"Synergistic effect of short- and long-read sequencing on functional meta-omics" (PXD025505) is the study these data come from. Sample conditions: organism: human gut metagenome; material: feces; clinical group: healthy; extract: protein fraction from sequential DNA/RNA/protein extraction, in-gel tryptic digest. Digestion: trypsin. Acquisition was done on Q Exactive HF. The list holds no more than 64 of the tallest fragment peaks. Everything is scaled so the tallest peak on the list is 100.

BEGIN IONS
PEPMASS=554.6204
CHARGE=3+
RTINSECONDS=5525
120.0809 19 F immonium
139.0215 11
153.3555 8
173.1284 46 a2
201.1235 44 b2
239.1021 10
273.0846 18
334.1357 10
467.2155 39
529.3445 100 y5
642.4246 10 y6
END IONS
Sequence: SLDFAEAGDNIGALLR, probability 60%; something unlisted, probability 40%
Measured neutral mass: 1660.839 Da